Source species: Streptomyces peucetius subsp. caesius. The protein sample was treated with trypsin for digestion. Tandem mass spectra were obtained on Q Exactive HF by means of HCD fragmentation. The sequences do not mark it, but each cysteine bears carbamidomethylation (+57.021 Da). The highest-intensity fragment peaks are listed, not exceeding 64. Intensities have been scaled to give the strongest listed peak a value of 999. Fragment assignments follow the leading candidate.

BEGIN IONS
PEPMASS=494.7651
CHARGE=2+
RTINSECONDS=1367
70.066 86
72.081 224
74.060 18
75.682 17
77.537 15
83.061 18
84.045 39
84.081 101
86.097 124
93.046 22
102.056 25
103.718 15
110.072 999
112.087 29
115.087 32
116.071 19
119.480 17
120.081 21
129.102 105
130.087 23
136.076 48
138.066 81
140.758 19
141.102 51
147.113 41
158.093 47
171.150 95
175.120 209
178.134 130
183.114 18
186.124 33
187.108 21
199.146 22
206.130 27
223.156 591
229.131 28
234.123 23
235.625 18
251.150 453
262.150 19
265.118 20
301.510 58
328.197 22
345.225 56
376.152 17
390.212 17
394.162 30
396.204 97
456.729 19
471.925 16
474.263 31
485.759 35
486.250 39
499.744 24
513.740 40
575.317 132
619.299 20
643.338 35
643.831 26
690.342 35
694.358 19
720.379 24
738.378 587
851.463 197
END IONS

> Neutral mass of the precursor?
987.516 Da, obtained as 2 × (m/z − 1.00728).

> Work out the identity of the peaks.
{"y(1) +R": 175.120, "y(3) +VA": 345.225, "y(4) +E": 474.263, "y(5) +T": 575.317, "y(6) +Y": 738.378, "y(7) +L": 851.463, "b(2) +HL": 251.150, "y(1)-NH3": 158.093, "y(2)-NH3": 229.131, "y(3)-NH3": 328.197, "b(3)-H2O": 396.204, "a(2)": 223.156, "precursor-H2O++": 485.759, "precursor-NH3++": 486.250, "internal YT": 265.118, "internal YTE-H2O": 376.152, "internal YTE": 394.162, "immonium V": 72.081, "immonium T": 74.060, "immonium E-H2O": 84.045, "immonium L/I": 86.097, "immonium E": 102.056, "immonium H": 110.072, "immonium R-NH3": 112.087, "immonium Y": 136.076}

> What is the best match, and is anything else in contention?
HLYTEVAR (99%)

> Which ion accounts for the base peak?
The ion at m/z 110.072 is immonium H, corresponding to the immonium ion of histidine.

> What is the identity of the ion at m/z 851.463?
m/z 851.463 is due to y(7), that is, the last 7 residues (LYTEVAR), charge 1+.

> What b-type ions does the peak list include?
b2.